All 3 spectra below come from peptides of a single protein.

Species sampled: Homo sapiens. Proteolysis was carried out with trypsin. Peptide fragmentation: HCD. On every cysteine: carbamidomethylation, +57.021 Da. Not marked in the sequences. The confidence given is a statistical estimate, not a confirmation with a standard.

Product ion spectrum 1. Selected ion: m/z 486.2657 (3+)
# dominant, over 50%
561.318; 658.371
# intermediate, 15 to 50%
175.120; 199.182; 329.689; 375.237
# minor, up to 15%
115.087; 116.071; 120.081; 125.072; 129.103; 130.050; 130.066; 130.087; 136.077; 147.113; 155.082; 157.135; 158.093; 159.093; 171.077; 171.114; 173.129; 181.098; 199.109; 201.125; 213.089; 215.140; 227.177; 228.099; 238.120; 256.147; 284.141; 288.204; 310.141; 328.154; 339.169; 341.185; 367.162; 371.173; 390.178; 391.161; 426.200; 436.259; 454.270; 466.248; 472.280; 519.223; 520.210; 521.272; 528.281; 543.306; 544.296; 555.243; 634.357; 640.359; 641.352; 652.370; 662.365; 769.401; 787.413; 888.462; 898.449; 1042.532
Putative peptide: LLSTGPTEPWSIR
ID confidence: near certain
Fragment annotation:
y(1)	175.120
y(2)	288.204
y(3)	375.237
y(4)	561.318
y(5)	658.371
y(5)++	329.689
y(6)	787.413
y(7)	888.462
y(9)	1042.532
b(2)	227.177
b(5)	472.280
y(1)-NH3	158.093
y(4)-H2O	543.306
y(4)-NH3	544.296
y(5)-H2O	640.359
y(6)-H2O	769.401
b(5)-H2O	454.270
b(7)-H2O	652.370
a(2)	199.182
GP internal	155.082
PT-CO internal	171.114
LS-CO internal	173.129
PT-H2O internal	181.098
PT internal	199.109
LS internal	201.125
PW-CO internal	256.147
PW internal	284.141
PTE-H2O internal	310.141
PTE internal	328.154
PWS internal	371.173
immonium W	159.093

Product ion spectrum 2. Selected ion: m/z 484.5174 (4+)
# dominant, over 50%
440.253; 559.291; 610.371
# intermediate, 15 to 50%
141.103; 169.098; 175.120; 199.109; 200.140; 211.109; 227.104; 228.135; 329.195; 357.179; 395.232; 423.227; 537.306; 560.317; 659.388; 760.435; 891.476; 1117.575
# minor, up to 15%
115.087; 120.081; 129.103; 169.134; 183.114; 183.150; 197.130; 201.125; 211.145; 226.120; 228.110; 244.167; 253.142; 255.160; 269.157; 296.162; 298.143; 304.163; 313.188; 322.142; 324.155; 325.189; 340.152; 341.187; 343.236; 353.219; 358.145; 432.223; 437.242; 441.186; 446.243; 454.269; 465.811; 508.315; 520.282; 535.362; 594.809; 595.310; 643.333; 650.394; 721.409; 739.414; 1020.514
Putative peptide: DKPVPLPAPEMTVKQER
ID confidence: near certain
Fragment annotation:
y(1)	175.120
y(2)	304.163
y(3)	432.223
y(4)	560.317
y(5)	659.388
y(6)	760.435
y(7)	891.476
y(7)++	446.243
y(8)	1020.514
y(9)	1117.575
y(9)++	559.291
y(10)++	594.809
y(11)++	643.333
b(3)	341.187
b(4)	440.253
b(5)	537.306
b(5)++	269.157
b(6)	650.394
y(7)-H2O++	437.242
b(2)-H2O	226.120
b(2)-NH3	227.104
b(3)-NH3	324.155
b(4)-NH3	423.227
b(5)-NH3	520.282
a(3)	313.188
PA-CO internal	141.103
PA internal	169.098
PV-CO internal	169.134
TV-H2O internal	183.114
PL-CO internal	183.150
PV internal	197.130
TV internal	201.125
PL internal	211.145
APE internal	298.143
PEM internal	358.145
Probable co-eluting peptide: NLEPALPGR, charge 2, m/z 483.77; its peaks: b(2) 228.135, y(3) 329.195, b(3) 357.179, y(6) 610.371, y(7) 739.414

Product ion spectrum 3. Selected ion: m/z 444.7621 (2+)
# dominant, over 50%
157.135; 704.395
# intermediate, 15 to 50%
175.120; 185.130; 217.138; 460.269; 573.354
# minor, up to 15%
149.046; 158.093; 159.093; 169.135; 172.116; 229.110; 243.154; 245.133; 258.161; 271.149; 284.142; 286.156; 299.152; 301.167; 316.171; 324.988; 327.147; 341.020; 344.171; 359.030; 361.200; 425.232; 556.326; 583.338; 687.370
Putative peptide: AIMLVWR
ID confidence: near certain
Fragment annotation:
y(1)	175.120
y(2)	361.200
y(3)	460.269
y(4)	573.354
y(5)	704.395
b(2)	185.130
b(3)	316.171
y(1)-NH3	158.093
y(2)-NH3	344.171
y(4)-NH3	556.326
y(5)-NH3	687.370
a(2)	157.135
IM-CO internal	217.138
IM internal	245.133
VW-CO internal	258.161
VW internal	286.156
immonium W	159.093

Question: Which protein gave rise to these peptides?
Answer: Bromodomain-containing protein 8 (BRD8, Q9H0E9).

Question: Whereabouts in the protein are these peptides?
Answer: LLSTGPTEPWSIR (10-22), DKPVPLPAPEMTVKQER (468-484), AIMLVWR (715-721).

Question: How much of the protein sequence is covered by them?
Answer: 37 out of 1235 residues (3%).